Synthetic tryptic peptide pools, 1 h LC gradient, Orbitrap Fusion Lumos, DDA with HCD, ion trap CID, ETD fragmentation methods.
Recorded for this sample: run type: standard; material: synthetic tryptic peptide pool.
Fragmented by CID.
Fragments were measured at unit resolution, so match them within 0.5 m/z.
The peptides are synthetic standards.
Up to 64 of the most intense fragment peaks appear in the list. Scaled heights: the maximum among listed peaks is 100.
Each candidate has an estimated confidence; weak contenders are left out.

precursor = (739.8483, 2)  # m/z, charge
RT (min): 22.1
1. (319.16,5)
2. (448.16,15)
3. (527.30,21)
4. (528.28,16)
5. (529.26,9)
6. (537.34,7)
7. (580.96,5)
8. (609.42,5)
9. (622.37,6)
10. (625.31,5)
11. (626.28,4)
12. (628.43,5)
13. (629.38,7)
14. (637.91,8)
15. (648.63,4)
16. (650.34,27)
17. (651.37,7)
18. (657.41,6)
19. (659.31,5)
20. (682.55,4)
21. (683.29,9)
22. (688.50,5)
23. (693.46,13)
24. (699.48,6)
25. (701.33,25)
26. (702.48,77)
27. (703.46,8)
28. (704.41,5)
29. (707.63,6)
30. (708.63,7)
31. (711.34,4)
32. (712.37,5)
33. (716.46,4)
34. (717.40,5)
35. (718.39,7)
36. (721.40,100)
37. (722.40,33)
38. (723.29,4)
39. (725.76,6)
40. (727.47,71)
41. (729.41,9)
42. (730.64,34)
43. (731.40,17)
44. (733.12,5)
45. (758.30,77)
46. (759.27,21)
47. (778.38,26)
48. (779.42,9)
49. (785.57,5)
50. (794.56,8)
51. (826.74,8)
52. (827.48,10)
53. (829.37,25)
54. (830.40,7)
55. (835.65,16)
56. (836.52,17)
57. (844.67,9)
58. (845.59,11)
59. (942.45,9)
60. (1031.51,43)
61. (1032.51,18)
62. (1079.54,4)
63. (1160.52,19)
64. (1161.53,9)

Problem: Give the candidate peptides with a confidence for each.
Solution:
#1 HPSSQLAGPGVEGGEG, confident, 99%

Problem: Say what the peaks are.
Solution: 319.16 is y4; 448.16 is y5; 537.34 is b5; 622.37 is a6; 650.34 is b6; 651.37 is b6 iso1; 683.29 is y8-H2O; 693.46 is a7 or b15-H2O(2+); 701.33 is y8; 702.48 is b15(2+); 721.40 is b7; 722.40 is b7 iso1; 730.64 is prec-H2O(2+); 758.30 is y9; 759.27 is y9 iso1; 778.38 is b8; 779.42 is b8 iso1; 829.37 is y10; 830.40 is y10 iso1; 942.45 is y11; 1031.51 is b11; 1032.51 is b11 iso1; 1160.52 is b12; 1161.53 is b12 iso1

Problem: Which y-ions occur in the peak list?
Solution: y4, y5, y8, y9, y10 and y11.

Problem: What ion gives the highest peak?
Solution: The ion b7 gives the peak at m/z 721.40; it corresponds to the first 7 residues (HPSSQLA), charge 1+.